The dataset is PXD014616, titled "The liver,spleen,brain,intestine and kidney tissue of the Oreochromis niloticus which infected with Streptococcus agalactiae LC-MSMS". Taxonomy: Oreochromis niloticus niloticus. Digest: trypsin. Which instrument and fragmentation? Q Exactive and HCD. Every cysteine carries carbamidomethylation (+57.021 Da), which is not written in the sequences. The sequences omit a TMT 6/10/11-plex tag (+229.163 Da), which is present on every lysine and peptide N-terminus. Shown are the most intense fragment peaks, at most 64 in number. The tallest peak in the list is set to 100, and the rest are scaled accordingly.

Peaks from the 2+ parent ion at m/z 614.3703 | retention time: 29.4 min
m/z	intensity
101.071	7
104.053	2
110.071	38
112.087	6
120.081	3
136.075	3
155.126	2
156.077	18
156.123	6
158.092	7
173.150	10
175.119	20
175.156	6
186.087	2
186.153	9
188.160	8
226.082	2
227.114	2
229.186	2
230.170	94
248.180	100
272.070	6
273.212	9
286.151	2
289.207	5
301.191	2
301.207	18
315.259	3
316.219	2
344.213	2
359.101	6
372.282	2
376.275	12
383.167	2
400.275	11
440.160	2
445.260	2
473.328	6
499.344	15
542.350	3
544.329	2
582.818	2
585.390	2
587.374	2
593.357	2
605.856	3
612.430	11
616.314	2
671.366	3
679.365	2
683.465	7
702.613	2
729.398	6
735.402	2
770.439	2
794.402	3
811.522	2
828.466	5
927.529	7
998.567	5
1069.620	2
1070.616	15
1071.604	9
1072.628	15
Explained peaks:
y1 +R 175.119
y5 616.314
y6 +L 729.398
y7 +V 828.466
y8 +V 927.529
b1 +A 301.207
b2 +V 400.275
b3 +V 499.344
b4 +L 612.430
b5 +A 683.465
b6 +Q 811.522
y1-NH3 158.092
y2-NH3 286.151
a1 273.212
a2 372.282
parent-NH3²⁺ 605.856
imm Q 101.071
imm R-NH3 112.087
intact tag 230.170
ID: AVVLAQNQR
Assignment confidence: near certain, 99%
Modified residues: only the fixed ones
Formula: C50[13C]4H95N16[15N]O15
Theoretical neutral mass: 1226.7298 Da
Mass error: -3.1 ppm
Share of listed intensity explained: 41%
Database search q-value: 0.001
Source protein: Coronin (CORO1B, A0A669EEC8)
Position in protein: 485-493
Precursor neutral mass: 1226.726 Da
Order not fixed by the main ion series: N7-Q8